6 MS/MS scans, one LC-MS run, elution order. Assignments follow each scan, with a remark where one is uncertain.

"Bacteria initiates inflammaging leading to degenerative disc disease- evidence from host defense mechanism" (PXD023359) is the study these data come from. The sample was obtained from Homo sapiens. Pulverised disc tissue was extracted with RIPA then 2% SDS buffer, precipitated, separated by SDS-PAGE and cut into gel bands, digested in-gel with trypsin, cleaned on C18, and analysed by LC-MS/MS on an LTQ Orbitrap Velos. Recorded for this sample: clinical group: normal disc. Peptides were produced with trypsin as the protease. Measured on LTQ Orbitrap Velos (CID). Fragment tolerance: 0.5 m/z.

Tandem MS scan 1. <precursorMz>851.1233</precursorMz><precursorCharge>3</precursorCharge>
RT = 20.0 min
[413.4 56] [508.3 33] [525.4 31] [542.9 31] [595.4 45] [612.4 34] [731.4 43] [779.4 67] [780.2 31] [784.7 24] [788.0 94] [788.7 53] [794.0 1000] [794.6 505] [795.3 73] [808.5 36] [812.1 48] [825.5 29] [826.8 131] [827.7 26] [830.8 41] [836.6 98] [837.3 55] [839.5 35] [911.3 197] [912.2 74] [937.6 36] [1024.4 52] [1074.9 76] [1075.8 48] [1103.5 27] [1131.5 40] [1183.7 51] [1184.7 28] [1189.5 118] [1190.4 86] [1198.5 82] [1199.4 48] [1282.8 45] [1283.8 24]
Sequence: (cam)-DTLTSRPAQGVVTTLENVSPPRR (very low, 35%)
Observed mass: 2550.348 Da
Peak assignments:
* 413.4 = y7^2
* 525.4 = y4
* 542.9 = b10^2
* 595.4 = y5-NH3
* 612.4 = y5
* 731.4 = b6
* 788.0 = y22-H2O^3
* 794.0 = y22^3
* 808.5 = y7-NH3
* 825.5 = y7
* 826.8 = y15^2
* 911.3 = y17^2
* 937.6 = y8-NH3
* 1183.7 = b11
* 1184.7 = b11+i
* 1189.5 = b22^2
* 1282.8 = b12
* 1283.8 = b12+i

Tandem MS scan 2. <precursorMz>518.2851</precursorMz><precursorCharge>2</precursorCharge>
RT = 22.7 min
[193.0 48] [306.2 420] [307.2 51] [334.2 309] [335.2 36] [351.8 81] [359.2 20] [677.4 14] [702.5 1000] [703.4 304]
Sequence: (cam)-YLPFVPSR (very low, 35%)
Observed mass: 1034.556 Da
Peak assignments:
* 193.0 = a1
* 306.2 = a2
* 334.2 = b2
* 351.8 = y6^2
* 359.2 = y3
* 677.4 = b5
* 702.5 = y6
* 703.4 = y6+i

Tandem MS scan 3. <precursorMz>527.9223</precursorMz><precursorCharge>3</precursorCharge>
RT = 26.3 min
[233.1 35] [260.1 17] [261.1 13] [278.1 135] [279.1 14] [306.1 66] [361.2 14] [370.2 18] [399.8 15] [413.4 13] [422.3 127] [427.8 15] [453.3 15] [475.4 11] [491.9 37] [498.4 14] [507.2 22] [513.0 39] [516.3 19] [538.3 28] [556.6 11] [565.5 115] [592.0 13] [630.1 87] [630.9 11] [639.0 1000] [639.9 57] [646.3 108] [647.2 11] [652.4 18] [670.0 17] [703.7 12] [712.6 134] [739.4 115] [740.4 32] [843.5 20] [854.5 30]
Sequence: (cam)-TFFFKDSQYWR (medium, 70%)
Observed mass: 1580.745 Da
Peak assignments:
* 278.1 = a2
* 306.1 = b2
* 422.3 = b6^2
* 491.9 = y7^2
* 565.5 = y8^2
* 630.1 = y9-H2O^2
* 639.0 = y9^2
* 712.6 = y10^2
* 739.4 = y5
* 740.4 = y5+i
* 854.5 = y6

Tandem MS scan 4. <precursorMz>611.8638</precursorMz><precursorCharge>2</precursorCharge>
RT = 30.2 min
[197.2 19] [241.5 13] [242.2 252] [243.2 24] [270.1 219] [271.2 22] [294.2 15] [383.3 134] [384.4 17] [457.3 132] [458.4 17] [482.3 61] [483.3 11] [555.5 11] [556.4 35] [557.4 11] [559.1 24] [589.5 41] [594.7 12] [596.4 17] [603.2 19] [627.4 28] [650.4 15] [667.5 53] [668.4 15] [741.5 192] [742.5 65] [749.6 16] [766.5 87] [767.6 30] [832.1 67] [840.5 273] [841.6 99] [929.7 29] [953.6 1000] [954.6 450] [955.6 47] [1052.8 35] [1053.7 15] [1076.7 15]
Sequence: (cam)-LVLVNAVYFK (medium, 65%)
Observed mass: 1221.713 Da
Peak assignments:
* 242.2 = a2
* 270.1 = b2
* 294.2 = y2
* 383.3 = b3
* 384.4 = b3+i
* 457.3 = y3
* 458.4 = y3+i
* 482.3 = b4
* 483.3 = b4+i
* 556.4 = y4
* 557.4 = y4+i
* 596.4 = b5
* 627.4 = y5
* 667.5 = b6
* 668.4 = b6+i
* 741.5 = y6
* 742.5 = y6+i
* 766.5 = b7
* 767.6 = b7+i
* 840.5 = y7
* 841.6 = y7+i
* 929.7 = b8
* 953.6 = y8
* 954.6 = y8+i
* 1052.8 = y9
* 1053.7 = y9+i
* 1076.7 = b9

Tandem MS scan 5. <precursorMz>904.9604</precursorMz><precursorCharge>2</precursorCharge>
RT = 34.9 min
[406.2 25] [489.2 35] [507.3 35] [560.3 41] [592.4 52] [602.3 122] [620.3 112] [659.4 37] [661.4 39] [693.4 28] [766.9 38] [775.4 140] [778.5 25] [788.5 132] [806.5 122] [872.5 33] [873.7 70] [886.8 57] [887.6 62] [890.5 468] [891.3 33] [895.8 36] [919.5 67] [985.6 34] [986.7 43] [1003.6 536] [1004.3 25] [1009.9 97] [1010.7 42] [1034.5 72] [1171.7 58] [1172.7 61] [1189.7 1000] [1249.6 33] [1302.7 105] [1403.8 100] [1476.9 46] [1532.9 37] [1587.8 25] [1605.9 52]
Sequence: YLETLWLDNTNLE(cam)K (low, 55%); or YLETLWLDNTNLEK(cam) (very low, 20%)
The doubt is over which residue is modified.
Observed mass: 1807.906 Da
Peak assignments, assuming the first:
* 406.2 = b3
* 489.2 = b4-H2O
* 507.3 = b4
* 560.3 = y4
* 592.4 = a5
* 602.3 = b5-H2O
* 620.3 = b5
* 661.4 = y5
* 693.4 = y11-H2O^2
* 766.9 = y12^2
* 775.4 = y6
* 778.5 = a6
* 788.5 = b6-H2O
* 806.5 = b6
* 872.5 = y7-H2O
* 890.5 = y7
* 891.3 = y7+i
* 919.5 = b7
* 985.6 = y8-H2O
* 986.7 = y8-NH3
* 1003.6 = y8
* 1034.5 = b8
* 1171.7 = y9-H2O
* 1172.7 = y9-NH3
* 1189.7 = y9
* 1249.6 = b10
* 1302.7 = y10
* 1403.8 = y11
* 1476.9 = b12
* 1532.9 = y12

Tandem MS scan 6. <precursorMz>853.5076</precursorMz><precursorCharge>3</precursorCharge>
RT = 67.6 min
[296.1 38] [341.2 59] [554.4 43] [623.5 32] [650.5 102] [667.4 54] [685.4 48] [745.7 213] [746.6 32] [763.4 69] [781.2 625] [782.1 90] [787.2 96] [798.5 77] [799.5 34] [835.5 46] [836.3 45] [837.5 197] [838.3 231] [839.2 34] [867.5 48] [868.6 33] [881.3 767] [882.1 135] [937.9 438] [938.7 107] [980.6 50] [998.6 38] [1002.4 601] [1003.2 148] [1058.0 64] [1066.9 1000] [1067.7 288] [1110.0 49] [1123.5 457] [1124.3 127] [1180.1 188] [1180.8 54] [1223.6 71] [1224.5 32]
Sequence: LSLLEELSLAEN(deam)QLLKLPVLPPK (medium, 75%); or LSLLEELSLAENQ(deam)LLKLPVLPPK (very low, 20%)
The doubt is over which residue is modified.
Protein match: Mimecan (OGN, P20774)
Observed mass: 2557.501 Da
Peak assignments, assuming the first:
* 296.1 = b3-H2O
* 341.2 = y3
* 623.5 = y11^2
* 650.5 = y6
* 667.4 = b6-H2O
* 685.4 = b6
* 745.7 = y13^2
* 763.4 = y7
* 781.2 = y14^2
* 787.2 = y21^3
* 798.5 = b7
* 799.5 = b7+i
* 837.5 = y15^2
* 867.5 = b8-H2O
* 868.6 = b8-H2O+i
* 881.3 = y16^2
* 937.9 = y17^2
* 980.6 = b9-H2O
* 998.6 = b9
* 1002.4 = y18^2
* 1066.9 = y19^2
* 1110.0 = b20^2
* 1123.5 = y20^2
* 1180.1 = y21^2
* 1180.8 = b11-H2O
* 1223.6 = y22^2